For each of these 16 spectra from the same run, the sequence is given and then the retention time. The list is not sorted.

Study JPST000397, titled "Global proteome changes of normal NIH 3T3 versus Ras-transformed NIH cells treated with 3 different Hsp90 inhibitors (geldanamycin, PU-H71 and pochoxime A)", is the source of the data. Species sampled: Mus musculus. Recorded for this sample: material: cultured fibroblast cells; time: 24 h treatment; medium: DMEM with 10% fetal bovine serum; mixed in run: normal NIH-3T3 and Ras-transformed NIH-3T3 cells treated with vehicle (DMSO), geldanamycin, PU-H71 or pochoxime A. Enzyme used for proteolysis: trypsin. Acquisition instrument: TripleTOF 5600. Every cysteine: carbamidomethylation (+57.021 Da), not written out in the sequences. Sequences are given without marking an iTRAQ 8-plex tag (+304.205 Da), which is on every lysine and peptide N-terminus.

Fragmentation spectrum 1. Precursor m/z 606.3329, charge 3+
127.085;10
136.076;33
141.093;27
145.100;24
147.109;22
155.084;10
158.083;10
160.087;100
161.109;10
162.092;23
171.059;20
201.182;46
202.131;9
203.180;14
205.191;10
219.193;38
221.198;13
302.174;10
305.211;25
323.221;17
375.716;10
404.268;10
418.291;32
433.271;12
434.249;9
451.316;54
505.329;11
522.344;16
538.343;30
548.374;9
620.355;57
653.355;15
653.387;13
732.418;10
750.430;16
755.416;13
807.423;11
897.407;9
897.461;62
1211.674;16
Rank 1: TM[+15.9949]LCAGIPDSK (0.95)
Assignments: whole tag (305.211); y4²⁺ (375.716); y1 (451.316); y2 (538.343); y3 (653.387); y4-H2O (732.418); y4 (750.430); b5 (897.461)
RT: 28.1 min

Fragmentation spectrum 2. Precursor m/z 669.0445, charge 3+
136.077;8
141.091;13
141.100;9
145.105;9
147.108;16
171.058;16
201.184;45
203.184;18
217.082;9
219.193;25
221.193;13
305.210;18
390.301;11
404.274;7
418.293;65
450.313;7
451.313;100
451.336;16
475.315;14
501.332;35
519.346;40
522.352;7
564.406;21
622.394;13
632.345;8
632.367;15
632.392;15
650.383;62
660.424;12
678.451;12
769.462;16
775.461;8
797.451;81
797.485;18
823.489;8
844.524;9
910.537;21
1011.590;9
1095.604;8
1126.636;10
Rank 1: LTMFLTDSNNIK (0.99)
Assignments: internal TD (217.082); whole tag (305.210); a1 (390.301); b1 (418.293); y1 (451.313); b2-H2O (501.332); b2 (519.346); y2 (564.406); a3 (622.394); b3-H2O (632.367); b3 (650.383); y3 (678.451); a4 (769.462); y4-NH3 (775.461); b4 (797.451); b5 (910.537); b6 (1011.590); y7 (1095.604)
RT: 45.0 min

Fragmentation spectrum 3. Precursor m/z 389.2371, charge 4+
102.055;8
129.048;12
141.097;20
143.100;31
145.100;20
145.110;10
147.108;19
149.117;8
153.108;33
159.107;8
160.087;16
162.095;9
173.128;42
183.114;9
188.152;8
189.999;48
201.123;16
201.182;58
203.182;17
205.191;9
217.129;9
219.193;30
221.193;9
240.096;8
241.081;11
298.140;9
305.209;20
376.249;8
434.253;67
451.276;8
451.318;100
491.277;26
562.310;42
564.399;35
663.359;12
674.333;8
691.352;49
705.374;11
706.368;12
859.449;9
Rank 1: EQEVSILK (0.85); or EQEVTVLK (0.15)
Another sequence also explains some of the peaks.
Assignments, taking the likeliest candidate: immonium E (102.055); whole tag (305.209); b1 (434.253); y1 (451.318); b2 (562.310); y2 (564.399); a3 (663.359); b3-NH3 (674.333); b3 (691.352); b5-H2O (859.449)
RT: 26.6 min

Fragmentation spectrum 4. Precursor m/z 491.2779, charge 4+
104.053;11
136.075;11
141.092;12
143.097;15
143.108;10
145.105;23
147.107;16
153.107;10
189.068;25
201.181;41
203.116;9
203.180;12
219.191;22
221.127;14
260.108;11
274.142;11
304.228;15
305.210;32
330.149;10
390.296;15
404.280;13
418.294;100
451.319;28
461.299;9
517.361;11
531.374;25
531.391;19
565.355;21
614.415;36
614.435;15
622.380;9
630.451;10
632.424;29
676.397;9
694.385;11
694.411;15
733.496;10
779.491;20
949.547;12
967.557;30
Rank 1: LLTFMGMAVENK (0.99)
Assignments: immonium M (104.053); internal MG (189.068); whole tag (305.210); a1 (390.296); b1 (418.294); y1 (451.319); b2 (531.374); y2 (565.355); b3-H2O (614.415); b3 (632.424); y3-H2O (676.397); y3 (694.411); b4 (779.491); b6-H2O (949.547); b6 (967.557)
RT: 51.5 min

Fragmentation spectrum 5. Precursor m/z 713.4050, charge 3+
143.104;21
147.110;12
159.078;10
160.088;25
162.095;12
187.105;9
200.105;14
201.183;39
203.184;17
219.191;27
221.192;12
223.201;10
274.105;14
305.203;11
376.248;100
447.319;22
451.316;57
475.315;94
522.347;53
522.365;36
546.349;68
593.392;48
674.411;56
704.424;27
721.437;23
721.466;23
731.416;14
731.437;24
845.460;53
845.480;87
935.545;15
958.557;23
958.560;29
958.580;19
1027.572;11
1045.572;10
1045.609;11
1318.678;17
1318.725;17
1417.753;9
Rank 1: AVAQGNLSSADVQAAK (0.99)
Assignments: b1 (376.248); a2 (447.319); y1 (451.316); b2 (475.315); y2 (522.347); b3 (546.349); y3 (593.392); b4 (674.411); y4-NH3 (704.424); y4 (721.437); b5 (731.437); b6 (845.480); y6 (935.545); b7 (958.560); b8-H2O (1027.572); b8 (1045.609); b11 (1318.678); b12 (1417.753)
RT: 23.2 min

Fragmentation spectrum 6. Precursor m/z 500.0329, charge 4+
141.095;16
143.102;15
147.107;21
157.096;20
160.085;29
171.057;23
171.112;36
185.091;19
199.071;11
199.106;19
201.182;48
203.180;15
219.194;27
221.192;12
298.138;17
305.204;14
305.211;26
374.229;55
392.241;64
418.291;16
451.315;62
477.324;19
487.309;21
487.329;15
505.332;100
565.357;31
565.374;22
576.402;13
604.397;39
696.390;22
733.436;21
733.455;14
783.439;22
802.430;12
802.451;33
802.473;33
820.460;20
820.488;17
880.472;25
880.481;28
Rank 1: SLVESVPTPSMNK (0.99)
Assignments: internal PS-CO (157.096); internal PT-CO (171.112); internal PS (185.091); internal PT (199.106); whole tag (305.211); b1 (392.241); y1 (451.315); a2 (477.324); b2-H2O (487.309); b2 (505.332); y2 (565.357); a3 (576.402); b3 (604.397); y3 (696.390); b4 (733.436); y4 (783.439); b5-H2O (802.451); b5 (820.460); y5 (880.481)
RT: 31.1 min

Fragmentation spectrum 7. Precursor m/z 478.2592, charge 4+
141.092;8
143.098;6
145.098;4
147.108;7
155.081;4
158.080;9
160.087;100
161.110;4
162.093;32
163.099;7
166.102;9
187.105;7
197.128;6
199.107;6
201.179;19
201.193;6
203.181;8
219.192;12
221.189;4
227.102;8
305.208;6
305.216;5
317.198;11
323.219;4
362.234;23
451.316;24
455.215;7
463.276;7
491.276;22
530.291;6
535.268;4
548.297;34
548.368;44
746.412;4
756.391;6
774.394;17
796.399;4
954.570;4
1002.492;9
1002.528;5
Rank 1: GEGPELDVNM[+15.9949]PK (0.99)
Assignments: b1 (362.234); y1 (451.316); internal PELD (455.215); a2 (463.276); b2 (491.276); b3-H2O (530.291); b3 (548.297); y2 (548.368); b5-H2O (756.391); b5 (774.394); b7 (1002.492)
RT: 21.0 min

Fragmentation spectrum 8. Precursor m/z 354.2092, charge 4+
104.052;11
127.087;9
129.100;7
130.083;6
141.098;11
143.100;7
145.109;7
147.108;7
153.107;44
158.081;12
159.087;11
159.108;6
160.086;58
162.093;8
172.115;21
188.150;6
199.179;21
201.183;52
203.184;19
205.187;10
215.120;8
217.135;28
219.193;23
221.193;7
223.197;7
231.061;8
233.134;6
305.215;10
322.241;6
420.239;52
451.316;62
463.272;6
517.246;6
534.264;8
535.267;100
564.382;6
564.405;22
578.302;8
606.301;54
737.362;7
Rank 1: DDAMLLK (0.99)
Assignments: immonium M (104.052); whole tag (305.215); b1 (420.239); y1 (451.316); b2-H2O (517.246); b2 (535.267); y2 (564.405); a3 (578.302); b3 (606.301)
RT: 26.1 min

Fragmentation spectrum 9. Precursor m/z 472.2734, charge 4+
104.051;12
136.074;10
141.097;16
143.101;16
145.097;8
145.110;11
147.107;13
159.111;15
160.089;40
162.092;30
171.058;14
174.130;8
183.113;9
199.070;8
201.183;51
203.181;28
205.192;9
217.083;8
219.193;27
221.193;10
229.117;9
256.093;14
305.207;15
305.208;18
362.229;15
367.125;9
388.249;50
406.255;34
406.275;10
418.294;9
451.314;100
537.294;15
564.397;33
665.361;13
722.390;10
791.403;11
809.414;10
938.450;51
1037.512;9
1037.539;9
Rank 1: TMQGSEVVSVLK (0.99)
Assignments: immonium M (104.051); whole tag (305.208); b1 (406.255); y1 (451.314); b2 (537.294); y2 (564.397); b3 (665.361); b5-H2O (791.403); b5 (809.414); b6 (938.450); b7 (1037.512)
RT: 31.6 min

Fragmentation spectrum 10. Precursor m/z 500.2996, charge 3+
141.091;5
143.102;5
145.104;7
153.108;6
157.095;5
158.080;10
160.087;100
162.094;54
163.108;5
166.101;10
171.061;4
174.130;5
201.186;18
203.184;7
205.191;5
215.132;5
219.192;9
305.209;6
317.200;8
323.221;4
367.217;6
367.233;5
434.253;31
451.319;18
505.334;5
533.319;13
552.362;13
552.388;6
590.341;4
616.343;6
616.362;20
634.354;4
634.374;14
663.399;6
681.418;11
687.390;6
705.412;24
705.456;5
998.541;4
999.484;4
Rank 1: EVTAIETK (0.99)
Assignments: b1 (434.253); y1 (451.319); a2 (505.334); b2 (533.319); y2 (552.362); b3-H2O (616.362); b3 (634.374); y3-H2O (663.399); y3 (681.418); b4-H2O (687.390); b4 (705.412)
RT: 21.6 min

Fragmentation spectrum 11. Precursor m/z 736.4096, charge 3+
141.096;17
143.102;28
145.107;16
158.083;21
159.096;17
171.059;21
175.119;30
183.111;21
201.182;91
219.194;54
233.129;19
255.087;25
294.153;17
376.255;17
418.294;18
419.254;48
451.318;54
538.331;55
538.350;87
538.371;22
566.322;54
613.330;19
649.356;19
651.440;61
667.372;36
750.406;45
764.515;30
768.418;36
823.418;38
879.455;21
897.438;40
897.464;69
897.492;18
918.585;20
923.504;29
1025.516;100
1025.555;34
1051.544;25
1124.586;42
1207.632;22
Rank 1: NFTTEQVTAM[+15.9949]LLSK (0.99)
Assignments: b1 (419.254); y1 (451.318); a2 (538.331); y2 (538.350); b2 (566.322); b3-H2O (649.356); y3 (651.440); b3 (667.372); b4-H2O (750.406); y4 (764.515); b4 (768.418); b5-H2O (879.455); b5 (897.464); y6-CH4SO (918.585); b6 (1025.516); b7 (1124.586); b8-H2O (1207.632)
RT: 40.1 min

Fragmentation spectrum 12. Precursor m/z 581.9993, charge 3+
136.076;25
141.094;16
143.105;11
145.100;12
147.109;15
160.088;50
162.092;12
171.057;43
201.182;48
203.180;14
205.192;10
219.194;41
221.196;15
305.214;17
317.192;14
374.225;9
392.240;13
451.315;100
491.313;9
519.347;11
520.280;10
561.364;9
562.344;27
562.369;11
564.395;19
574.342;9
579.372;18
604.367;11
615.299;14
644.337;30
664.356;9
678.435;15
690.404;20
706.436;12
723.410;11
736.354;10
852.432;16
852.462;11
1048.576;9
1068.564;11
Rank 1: SLSMELTVQK (0.90)
Assignments: b1 (392.240); y1 (451.315); y2-H2O (561.364); y2-NH3 (562.344); b3-H2O (574.342); y2 (579.372); y3 (678.435); b4 (723.410); b5 (852.432); b7-H2O (1048.576)
RT: 31.4 min

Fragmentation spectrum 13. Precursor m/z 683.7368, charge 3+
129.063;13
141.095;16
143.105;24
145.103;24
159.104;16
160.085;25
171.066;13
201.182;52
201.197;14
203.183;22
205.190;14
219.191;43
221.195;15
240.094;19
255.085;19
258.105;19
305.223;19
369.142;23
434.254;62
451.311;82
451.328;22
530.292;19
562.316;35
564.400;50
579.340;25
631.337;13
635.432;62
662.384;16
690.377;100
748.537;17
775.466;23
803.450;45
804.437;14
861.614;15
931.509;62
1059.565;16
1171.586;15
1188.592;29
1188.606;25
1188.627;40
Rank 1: EQQLQQELLALK (0.99)
Assignments: internal QE (258.105); b1 (434.254); y1 (451.311); b2 (562.316); y2 (564.400); y3 (635.432); a3 (662.384); b3 (690.377); y4 (748.537); b4 (803.450); y5 (861.614); b5 (931.509); b6 (1059.565); b7-NH3 (1171.586); b7 (1188.606)
RT: 43.9 min

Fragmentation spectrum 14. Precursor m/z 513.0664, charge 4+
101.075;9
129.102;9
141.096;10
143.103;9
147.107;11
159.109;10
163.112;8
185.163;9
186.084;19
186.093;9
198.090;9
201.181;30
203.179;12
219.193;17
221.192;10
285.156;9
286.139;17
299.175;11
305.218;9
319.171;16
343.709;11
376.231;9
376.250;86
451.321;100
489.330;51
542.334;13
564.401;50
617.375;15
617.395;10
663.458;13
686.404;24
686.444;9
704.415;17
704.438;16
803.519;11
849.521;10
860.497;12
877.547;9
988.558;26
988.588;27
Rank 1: ALQSVGQIVGEVLK (0.99)
Assignments: internal GQ (186.084); internal VGQ (285.156); internal VGE (286.139); b1 (376.250); y1 (451.321); b2 (489.330); y2 (564.401); b3 (617.395); y3 (663.458); b4-H2O (686.404); b4 (704.415); y5 (849.521); b6 (860.497); b7 (988.558)
RT: 52.0 min

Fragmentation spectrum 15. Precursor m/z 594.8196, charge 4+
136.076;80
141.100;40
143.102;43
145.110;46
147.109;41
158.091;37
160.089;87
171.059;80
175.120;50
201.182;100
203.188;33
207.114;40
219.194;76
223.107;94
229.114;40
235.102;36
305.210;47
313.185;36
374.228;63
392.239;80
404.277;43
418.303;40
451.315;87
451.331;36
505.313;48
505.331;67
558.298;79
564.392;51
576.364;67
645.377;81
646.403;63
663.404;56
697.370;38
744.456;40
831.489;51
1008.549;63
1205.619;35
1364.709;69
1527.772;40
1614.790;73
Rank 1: SLASVSYAAVDFFRPSAQR (0.99)
Assignments: immonium Y (136.076); y1-NH3 (158.091); y1 (175.120); whole tag (305.210); b1 (392.239); b2 (505.331); y5 (558.298); b3 (576.364); b4-H2O (645.377); b4 (663.404); y6-NH3 (697.370); b5-H2O (744.456); b6-H2O (831.489); y8 (1008.549); y10-NH3 (1205.619); y12 (1364.709); y13 (1527.772); y14 (1614.790)
RT: 46.2 min

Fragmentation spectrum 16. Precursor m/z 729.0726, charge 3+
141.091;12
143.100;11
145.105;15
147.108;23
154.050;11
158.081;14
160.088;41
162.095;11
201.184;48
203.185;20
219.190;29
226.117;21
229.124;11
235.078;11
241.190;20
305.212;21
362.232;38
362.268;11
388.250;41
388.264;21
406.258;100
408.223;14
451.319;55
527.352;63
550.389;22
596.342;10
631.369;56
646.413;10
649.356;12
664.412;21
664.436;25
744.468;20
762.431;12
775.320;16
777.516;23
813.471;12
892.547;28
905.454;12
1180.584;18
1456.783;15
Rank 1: TPQISM[+15.9949]SDIDLNVK (0.99)
Assignments: whole tag (305.212); b1 (406.258); y1 (451.319); y2 (550.389); b3 (631.369); y3 (664.436); b4 (744.468); y4 (777.516); b5-H2O (813.471); y5 (892.547); b8 (1180.584)
RT: 31.7 min